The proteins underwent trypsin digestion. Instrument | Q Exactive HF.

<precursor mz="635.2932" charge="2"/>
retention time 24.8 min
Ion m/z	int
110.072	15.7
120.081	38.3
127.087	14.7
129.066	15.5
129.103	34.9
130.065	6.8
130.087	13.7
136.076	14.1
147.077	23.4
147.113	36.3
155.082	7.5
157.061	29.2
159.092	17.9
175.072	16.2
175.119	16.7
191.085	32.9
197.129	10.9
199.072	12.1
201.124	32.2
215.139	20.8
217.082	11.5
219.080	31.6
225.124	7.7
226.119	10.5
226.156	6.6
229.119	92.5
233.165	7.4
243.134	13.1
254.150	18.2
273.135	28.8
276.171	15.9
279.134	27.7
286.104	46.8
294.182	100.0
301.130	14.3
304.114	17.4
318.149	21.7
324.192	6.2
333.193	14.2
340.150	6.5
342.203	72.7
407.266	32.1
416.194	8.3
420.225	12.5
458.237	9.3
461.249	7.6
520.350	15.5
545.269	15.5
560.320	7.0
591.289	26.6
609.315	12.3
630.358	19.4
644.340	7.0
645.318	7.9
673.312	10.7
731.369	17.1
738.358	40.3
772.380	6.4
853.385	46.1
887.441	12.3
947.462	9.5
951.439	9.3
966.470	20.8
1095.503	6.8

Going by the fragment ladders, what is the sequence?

The precursor is at m/z 635.2932, its charge is 2+, and its neutral mass is 1268.572 Da.

y series | from C-terminus | start H2O + H+ (19.018):
y1 147.113: +128.095 = K
y2 333.193: +186.080 = W
y3 420.225: +87.032 = S
y5 591.289: +171.064 = perhaps G + N (order unknown)
y6 738.358: +147.069 = F
y7 853.385: +115.027 = D
y8 966.470: +113.085 = L/I
y9 1095.503: +129.033 = E
Last y ion to whole peptide (MH+): 174.08 = maybe S + S

The b ladder begins at 1.007 (a proton) and is read from the N-terminus:
b2 175.072: +174.065 = maybe S + S
b3 304.114: +129.042 = E

What the steps support is {174.065}ELDF{171.064}SWK; they leave the rest open. I and L are not distinguished.

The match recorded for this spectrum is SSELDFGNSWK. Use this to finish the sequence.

- SS: calculated 174.064, observed 174.065
- GN: calculated 171.064, observed 171.064
Total: 1268.567 Da calculated, 1268.572 Da from the precursor.

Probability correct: 99%
Interpreted peaks:
147.113,y1
333.193,y2
420.225,y3
591.289,y5
738.358,y6
853.385,y7
966.470,y8
1095.503,y9
175.072,b2
304.114,b3
129.103,y1-H2O
130.087,y1-NH3
157.061,b2-H2O
286.104,b3-H2O
147.077,a2
120.081,immonium F
159.092,immonium W